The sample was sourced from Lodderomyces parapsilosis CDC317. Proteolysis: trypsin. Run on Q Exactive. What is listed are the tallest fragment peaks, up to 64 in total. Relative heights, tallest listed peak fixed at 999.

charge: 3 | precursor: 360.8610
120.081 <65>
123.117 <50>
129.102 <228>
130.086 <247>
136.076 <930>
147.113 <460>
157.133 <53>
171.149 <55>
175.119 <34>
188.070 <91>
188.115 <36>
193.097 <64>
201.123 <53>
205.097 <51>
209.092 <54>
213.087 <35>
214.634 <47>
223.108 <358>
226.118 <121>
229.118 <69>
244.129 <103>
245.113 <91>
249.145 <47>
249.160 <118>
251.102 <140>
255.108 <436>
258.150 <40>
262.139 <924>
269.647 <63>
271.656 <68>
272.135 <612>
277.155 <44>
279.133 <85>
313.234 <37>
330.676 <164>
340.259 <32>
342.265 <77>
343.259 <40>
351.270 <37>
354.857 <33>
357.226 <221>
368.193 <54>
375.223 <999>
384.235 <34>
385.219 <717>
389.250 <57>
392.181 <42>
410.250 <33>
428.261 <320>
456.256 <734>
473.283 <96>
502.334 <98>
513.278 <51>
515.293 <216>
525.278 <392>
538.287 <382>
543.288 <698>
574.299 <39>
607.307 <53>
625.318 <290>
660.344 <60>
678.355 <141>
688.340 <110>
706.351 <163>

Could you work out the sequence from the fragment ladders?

For precursor m/z 360.8610 and charge 3+: neutral mass 1079.561 Da.

From a start of water plus a proton (19.018), the y ions read from the C-terminal end:
y1 147.113: +128.095 = K
y2 262.139: +115.026 = D
y3 375.223: +113.084 = L/I
y4 538.287: +163.064 = Y
y5 625.318: +87.031 = S
Beyond the last y ion, up to the whole peptide (MH+): 455.25 = an unresolved gap

b series, reading in from the N-terminus, initial value a proton (1.007):
b2 272.135: +271.128 = a gap that may be D + R (this step gives no order)
b3 385.219: +113.084 = L/I
b4 456.256: +71.037 = A
b5 543.288: +87.032 = S
b6 706.351: +163.063 = Y
Going from the last b ion to the whole peptide (MH+ minus water): 356.21 = an unresolved gap

These singly charged ions give only part of the sequence: {271.128}LASYLDK. Read L as L or I.

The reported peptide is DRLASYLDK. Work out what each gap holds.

The gap of 271.128 is DR, calculated 271.128.
Its calculated mass is 1079.561 Da, and the precursor gives 1079.561.

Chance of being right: 0.99
What each peak is: y1-H2O at 129.102 | y1-NH3 at 130.086 | Imm-Y at 136.076 | y1 at 147.113 | y3²⁺ at 188.115 | internal LD-CO at 201.123 | internal SY-CO at 223.108 | internal LD at 229.118 | y2-H2O at 244.129 | y2-NH3 at 245.113 | internal YL-CO at 249.160 | internal SY at 251.102 | b2-NH3 at 255.108 | y2 at 262.139 | y4²⁺ at 269.647 | b2 at 272.135 | internal YL at 277.155 | precursor-H2O³⁺ at 354.857 | a3 at 357.226 | b3-NH3 at 368.193 | y3 at 375.223 | b3 at 385.219 | internal YLD at 392.181 | a4 at 428.261 | b4 at 456.256 | a5 at 515.293 | b5-H2O at 525.278 | y4 at 538.287 | b5 at 543.288 | y5-H2O at 607.307 | y5 at 625.318 | a6 at 678.355 | b6-H2O at 688.340 | b6 at 706.351